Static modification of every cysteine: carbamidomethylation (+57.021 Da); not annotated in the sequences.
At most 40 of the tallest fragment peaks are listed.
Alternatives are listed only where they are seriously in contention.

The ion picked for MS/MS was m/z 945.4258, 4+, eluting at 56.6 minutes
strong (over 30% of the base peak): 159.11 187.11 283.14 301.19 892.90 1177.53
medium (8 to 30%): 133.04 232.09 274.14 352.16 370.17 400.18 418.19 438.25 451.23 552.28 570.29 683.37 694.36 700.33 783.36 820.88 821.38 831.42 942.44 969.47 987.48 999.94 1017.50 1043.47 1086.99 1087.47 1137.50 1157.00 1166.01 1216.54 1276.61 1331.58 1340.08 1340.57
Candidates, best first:
#1 SVSGSPGQSVTISCTGTSSDVGGYN(+0.98)YVSWYQQHPGK, probability 70%
#2 something else, probability 30%
Precursor neutral mass: 3777.674 Da
Peak identities:
y(3)	301.19
y(4)	438.25
y(6)	694.36
y(15)++	892.90
y(16)++	942.44
y(17)++	999.94
y(18)++	1043.47
y(19)++	1086.99
y(20)++	1137.50
y(21)++	1166.01
y(22)++	1216.54
y(24)++	1340.08
b(2)	187.11
b(3)	274.14
b(5)	418.19
b(8)	700.33
b(11)	987.48
y(21)-H2O++	1157.00
y(24)-NH3++	1331.58
b(5)-H2O	400.18
b(11)-H2O	969.47
a(2)	159.11
int(SGS)	232.09
int(PGQ)	283.14
int(SPGQ)	370.17
int(PGQSVT)	570.29
C(cam) immonium	133.04
y(24)++ 13C	1340.57

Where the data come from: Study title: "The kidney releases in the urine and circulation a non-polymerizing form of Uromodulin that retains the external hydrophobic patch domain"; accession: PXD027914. The specimen is from Homo sapiens. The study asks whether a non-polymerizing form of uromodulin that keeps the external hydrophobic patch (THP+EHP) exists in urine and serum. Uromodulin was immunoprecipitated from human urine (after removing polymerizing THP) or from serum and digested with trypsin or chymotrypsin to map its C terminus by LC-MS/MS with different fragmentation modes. Recorded for this sample: material: urine; method: Orbitrap Exploris 480, FAIMS 3 compensation voltages, 180 min gradient. Proteins were subjected to digestion with trypsin. Ions fragmented via HCD.